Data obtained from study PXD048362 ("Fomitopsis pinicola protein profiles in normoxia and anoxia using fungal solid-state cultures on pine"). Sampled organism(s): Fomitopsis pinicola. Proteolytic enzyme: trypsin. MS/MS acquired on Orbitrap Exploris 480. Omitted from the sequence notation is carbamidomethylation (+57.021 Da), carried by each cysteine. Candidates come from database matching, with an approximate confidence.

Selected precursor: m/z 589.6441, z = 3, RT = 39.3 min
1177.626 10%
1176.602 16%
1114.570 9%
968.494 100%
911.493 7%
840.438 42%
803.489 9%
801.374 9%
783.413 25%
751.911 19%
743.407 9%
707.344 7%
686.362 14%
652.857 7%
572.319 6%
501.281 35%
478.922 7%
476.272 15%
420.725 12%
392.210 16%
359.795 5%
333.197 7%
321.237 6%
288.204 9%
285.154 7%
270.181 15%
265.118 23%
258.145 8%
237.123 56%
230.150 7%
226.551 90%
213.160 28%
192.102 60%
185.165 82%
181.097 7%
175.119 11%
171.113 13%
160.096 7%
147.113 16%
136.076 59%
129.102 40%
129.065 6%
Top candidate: YTPTKGSNDTLLSIEK (confidence 90%)
PTMs: none; Elemental formula: C77H127N19O28; Matched intensity: 27%; Backbone bonds with an ion: 5 of 15; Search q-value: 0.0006; Measured neutral mass: 1765.910 Da; Residues whose order the peaks leave open: Y1-T2, P3-T4, K5-D9, T10-L12, S13-E15
Ion assignments:
1177.626 10% <none>
1176.602 16% <none>
1114.570 9% <none>
968.494 100% <none>
911.493 7% <none>
840.438 42% <none>
803.489 9% <y7>
801.374 9% <none>
783.413 25% <none>
751.911 19% <y14++>
743.407 9% <none>
707.344 7% <none>
686.362 14% <none>
652.857 7% <y12++>
572.319 6% <none>
501.281 35% <none>
478.922 7% <none>
476.272 15% <y4>
420.725 12% <none>
392.210 16% <none>
359.795 5% <none>
333.197 7% <none>
321.237 6% <none>
288.204 9% <none>
285.154 7% <none>
270.181 15% <none>
265.118 23% <b2>
258.145 8% <y2-H2O>
237.123 56% <a2>
230.150 7% <none>
226.551 90% <none>
213.160 28% <none>
192.102 60% <none>
185.165 82% <none>
181.097 7% <none>
175.119 11% <none>
171.113 13% <none>
160.096 7% <none>
147.113 16% <y1>
136.076 59% <immonium Y>
129.102 40% <y1-H2O>
129.065 6% <none>